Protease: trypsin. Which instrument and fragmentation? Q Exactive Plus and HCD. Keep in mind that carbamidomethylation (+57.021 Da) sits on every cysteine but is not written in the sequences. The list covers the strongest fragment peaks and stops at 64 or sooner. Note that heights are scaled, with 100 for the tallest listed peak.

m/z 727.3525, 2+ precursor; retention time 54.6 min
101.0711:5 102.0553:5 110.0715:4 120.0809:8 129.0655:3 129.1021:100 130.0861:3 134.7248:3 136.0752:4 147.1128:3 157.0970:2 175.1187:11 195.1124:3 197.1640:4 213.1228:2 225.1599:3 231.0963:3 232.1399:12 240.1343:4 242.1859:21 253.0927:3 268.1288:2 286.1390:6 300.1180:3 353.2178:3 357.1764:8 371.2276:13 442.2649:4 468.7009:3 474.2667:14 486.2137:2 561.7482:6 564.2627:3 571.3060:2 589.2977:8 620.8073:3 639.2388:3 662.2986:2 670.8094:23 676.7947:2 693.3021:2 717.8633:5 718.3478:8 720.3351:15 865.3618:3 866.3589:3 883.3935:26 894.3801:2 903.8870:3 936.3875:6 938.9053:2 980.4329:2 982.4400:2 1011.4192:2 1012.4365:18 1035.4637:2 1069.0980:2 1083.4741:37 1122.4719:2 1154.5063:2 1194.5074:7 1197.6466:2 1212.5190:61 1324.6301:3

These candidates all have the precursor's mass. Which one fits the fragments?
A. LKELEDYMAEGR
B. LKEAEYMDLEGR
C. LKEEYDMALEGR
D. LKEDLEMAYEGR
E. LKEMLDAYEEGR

LKEAEYMDLEGR, candidate B.

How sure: 99%
Fragment assignments: 102.0553 is imm. E, 136.0752 is imm. Y, 175.1187 is y1, 225.1599 is b2-NH3, 232.1399 is y2, 242.1859 is b2, 353.2178 is b3-H2O, 371.2276 is b3, 442.2649 is b4, 474.2667 is y4, 571.3060 is b5, 589.2977 is y5, 662.2986 is y11-NH3++, 670.8094 is y11++, 718.3478 is precursor-H2O++, 720.3351 is y6, 883.3935 is y7, 980.4329 is b8, 1012.4365 is y8, 1083.4741 is y9, 1194.5074 is y10-H2O, 1212.5190 is y10
Probable second peptide in the scan: SPDSHDIAFNAYRDESSQQETESVAGDEHHDR, 5+, precursor 726.71. Ions: 300.1180 is b3, 564.2627 is y4, 639.2388 is b6, 693.3021 is y5, 936.3875 is y8, 1035.4637 is y9